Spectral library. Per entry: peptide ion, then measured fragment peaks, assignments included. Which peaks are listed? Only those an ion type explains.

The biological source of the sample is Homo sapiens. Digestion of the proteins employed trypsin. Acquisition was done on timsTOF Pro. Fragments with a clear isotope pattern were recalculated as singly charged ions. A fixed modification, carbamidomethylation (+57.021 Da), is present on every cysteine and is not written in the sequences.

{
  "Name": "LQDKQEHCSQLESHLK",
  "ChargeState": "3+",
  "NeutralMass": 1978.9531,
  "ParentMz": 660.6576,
  "mz_values": [357.175, 466.281, 484.286, 485.275, 726.419, 854.476, 861.419, 941.504, 1367.643, 1583.729, 1623.813, 1738.825, 1833.855, 1848.863, 1979.972],
  "intensity_values": [3, 3, 3, 3, 4, 3, 3, 7, 4, 2, 3, 12, 3, 8, 100],
  "annotation": ["b3+", "y4-H2O+", "y4+", "b4+", "y6+", "y7+", "b7-H2O+", "y8+", "b11+", "b13+", "y13+", "y14+", "b15+", "y15-H2O+", "precursor+"]
}
Probability: 99%

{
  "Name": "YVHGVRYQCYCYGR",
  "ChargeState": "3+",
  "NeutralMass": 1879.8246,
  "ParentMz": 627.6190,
  "mz_values": [382.185, 395.204, 400.196, 718.303, 1325.559, 1424.626, 1481.644, 1618.702, 1717.772, 1880.835],
  "intensity_values": [4, 2, 4, 2, 3, 2, 40, 100, 7, 48],
  "annotation": ["b3-H2O+", "y3+", "b3+", "y5+", "y9+", "y10+", "y11+", "y12+", "y13+", "precursor+"]
}
Probability: 90%